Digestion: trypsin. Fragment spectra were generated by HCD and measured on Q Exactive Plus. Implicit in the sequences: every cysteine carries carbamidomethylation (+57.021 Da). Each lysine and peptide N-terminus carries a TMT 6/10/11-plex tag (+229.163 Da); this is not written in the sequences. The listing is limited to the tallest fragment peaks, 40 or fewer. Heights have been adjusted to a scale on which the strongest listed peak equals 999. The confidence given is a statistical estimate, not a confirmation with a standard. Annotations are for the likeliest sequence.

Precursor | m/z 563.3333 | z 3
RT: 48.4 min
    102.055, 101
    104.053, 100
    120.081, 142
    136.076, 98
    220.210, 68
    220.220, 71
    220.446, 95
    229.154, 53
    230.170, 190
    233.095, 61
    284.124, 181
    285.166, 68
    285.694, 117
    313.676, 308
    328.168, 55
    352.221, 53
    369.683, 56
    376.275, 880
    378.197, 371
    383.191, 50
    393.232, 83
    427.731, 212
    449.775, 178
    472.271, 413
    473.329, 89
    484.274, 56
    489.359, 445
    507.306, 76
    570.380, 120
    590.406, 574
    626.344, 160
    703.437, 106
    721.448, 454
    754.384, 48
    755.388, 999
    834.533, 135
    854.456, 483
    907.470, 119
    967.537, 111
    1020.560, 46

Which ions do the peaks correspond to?
y1 = 376.275, y2 = 489.359, y3 = 590.406, y4 = 721.448, y5 = 834.533, b3 = 472.271, b5 = 626.344, b6 = 755.388, b7 = 854.456, b8 = 967.537, y4-H2O = 703.437, y4-H2O++ = 352.221, internal MT = 233.095, internal PGE = 284.124, internal PGEV = 383.191, Imm-E = 102.055, Imm-M = 104.053, tag ion = 230.170

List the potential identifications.
GANPGEVLMTLK, 99%

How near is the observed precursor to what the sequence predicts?
Error in ppm: +2.2 (calculated m/z 563.3321).

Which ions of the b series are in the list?
b3, b5, b6, b7 and b8.